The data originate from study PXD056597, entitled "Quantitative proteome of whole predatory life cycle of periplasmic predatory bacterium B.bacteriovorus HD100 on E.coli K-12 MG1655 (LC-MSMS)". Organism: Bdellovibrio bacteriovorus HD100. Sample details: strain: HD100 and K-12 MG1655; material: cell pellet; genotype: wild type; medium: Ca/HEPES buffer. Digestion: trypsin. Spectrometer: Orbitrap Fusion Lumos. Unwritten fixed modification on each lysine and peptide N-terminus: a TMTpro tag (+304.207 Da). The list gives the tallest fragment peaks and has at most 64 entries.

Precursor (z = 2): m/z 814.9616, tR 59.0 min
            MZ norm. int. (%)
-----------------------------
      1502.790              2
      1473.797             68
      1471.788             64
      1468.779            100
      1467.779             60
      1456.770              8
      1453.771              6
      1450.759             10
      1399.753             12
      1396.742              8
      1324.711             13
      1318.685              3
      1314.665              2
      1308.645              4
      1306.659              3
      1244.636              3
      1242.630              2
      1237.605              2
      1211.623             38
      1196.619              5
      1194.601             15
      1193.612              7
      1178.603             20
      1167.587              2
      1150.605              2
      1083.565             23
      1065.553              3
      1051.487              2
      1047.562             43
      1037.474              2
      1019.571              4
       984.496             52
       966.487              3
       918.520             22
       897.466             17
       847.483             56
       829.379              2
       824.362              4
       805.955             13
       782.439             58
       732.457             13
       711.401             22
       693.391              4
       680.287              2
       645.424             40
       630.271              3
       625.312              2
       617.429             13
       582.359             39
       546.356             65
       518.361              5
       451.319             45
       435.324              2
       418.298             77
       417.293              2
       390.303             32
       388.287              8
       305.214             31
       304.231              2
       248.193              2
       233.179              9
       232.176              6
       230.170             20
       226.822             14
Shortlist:
1) IQVSDAEMK (0.99)
Formula: C58[13C]14H123N13[15N]4O22S; Calculated monoisotopic mass: 1627.9100 Da; Precursor error: -0.9 ppm; Cleavages seen: 8 of 8; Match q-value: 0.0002; Organism: Bdellovibrio bacteriovorus; Measured neutral mass: 1627.909 Da; Order not shown by the fragments: none
Peak labels:
- 418.298: b1
- 546.356: b2
- 782.439: y4
- 847.483: b5
- 984.496: y6
- 451.319: y1
- 1047.562: b7
- 645.424: b3
- 582.359: y2
- 1211.623: y8
- 390.303: a1
- 305.214: tag ion
- 1083.565: y7
- 918.520: b6
- 711.401: y3
- 1178.603: b8
- 897.466: y5
- 1194.601: y8-NH3
- 805.955: p-H2O++
- 732.457: b4
- 617.429: a3
- 1193.612: y8-H2O
- 518.361: a2
- 1019.571: a7
- 693.391: y3-H2O
- 966.487: y6-H2O
- 1065.553: y7-H2O
- 1150.605: a8